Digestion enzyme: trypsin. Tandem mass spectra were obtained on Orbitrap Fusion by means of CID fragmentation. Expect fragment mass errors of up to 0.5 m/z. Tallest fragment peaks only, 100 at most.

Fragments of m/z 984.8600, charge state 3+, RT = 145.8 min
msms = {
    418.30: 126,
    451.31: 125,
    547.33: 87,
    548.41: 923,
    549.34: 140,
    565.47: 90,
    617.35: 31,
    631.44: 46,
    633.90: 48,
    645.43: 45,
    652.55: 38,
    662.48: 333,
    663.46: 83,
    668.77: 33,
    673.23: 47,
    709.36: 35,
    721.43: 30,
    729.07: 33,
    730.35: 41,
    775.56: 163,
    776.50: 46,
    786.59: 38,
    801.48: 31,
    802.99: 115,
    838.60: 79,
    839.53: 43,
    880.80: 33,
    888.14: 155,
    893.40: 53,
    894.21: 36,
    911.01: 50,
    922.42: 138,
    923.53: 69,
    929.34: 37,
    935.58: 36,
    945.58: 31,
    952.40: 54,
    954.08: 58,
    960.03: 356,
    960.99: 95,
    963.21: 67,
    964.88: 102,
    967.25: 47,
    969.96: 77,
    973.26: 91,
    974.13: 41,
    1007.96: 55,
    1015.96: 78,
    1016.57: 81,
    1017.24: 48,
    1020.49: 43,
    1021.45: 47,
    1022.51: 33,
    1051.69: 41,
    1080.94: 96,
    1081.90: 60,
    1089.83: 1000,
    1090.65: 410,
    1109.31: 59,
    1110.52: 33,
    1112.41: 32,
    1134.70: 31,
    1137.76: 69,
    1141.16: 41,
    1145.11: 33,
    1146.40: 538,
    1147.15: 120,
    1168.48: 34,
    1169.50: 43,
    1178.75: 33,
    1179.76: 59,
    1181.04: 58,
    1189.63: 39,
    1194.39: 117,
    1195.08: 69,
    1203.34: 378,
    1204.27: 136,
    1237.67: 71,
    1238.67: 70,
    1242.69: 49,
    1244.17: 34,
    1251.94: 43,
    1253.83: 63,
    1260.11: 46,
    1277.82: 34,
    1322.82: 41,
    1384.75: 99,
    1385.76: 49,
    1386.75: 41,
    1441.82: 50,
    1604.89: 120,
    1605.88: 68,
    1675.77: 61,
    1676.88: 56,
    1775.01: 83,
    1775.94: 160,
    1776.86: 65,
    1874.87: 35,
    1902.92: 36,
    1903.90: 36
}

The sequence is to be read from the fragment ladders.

The neutral mass of the precursor (m/z 984.8600, 3+) is 2951.558 Da.

y series read C-terminus first; origin at water plus a proton (19.018):
y1 451.31: +432.29 = K(+304.21)
y2 548.41: +97.10 = P
y3 662.48: +114.07 = N
y4 775.56: +113.08 = L/I
y(n) 1178.75: +403.19 = a gap, not read here
y(n) 1277.82: +99.07 = V
The last y ion falls 1674.75 short of MH+, which corresponds to a gap, not read here

The b-ion series, read from the N-terminus, with a start of 1.007 (one proton):
b1 418.30: +417.29 = L/I with the terminal +304.21
b2 565.47: +147.17 = F
b3 652.55: +87.08 = S
b(n) 1237.67: +585.12 = a gap, not read here
b(n) 1384.75: +147.08 = F
b(n) 1441.82: +57.07 = G
b(n) 1604.89: +163.07 = Y
b(n) 1675.77: +70.88 = A
b(n) 1775.01: +99.24 = V
b(n) 1902.92: +127.91 = Q

Between the cleavages of b 1902.92 and y 775.56, by the precursor mass: 275.09 = maybe C(+57.02) + D, or F + Q, or M(+15.99) + Q; order not shown

Sequence with mass gaps: [TMTpro]-LFS{585.12}FGYAVQ{275.09}LNPK[TMTpro]. L stands for leucine or isoleucine, which have the same mass.

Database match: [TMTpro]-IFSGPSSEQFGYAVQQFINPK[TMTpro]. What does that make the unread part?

- GPSSEQ: calculated 585.239, observed 585.12
- QF: calculated 275.127, observed 275.09
Whole peptide: calculated 2951.568 Da, measured 2951.558.

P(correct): 99%
Fragment matches: y1+ (451.31), y2+ (548.41), y3+ (662.48), y4+ (775.56), y7+ (1178.75), y8+ (1277.82), b1+ (418.30), b2+ (565.47), b3+ (652.55), b9+ (1237.67), b10+ (1384.75), b11+ (1441.82), b11++ (721.43), b12+ (1604.89), b12++ (802.99), b13+ (1675.77), b13++ (838.60), b14+ (1775.01), b14++ (888.14), b15+ (1902.92), b17++ (1089.83), b18++ (1146.40), b19++ (1203.34), y3-NH3+ (645.43), b2-H2O+ (547.33), b20-H2O++ (1242.69), y13++ or y5+ (922.42), b19-H2O++ or y19++ (1194.39), y2+ isotope (549.34), y3+ isotope (663.46), y4+ isotope (776.50), b9+ isotope (1238.67), b10+ isotope (1385.76), b12+ isotope (1605.88), b13+ isotope (1676.88), b15+ isotope (1903.90)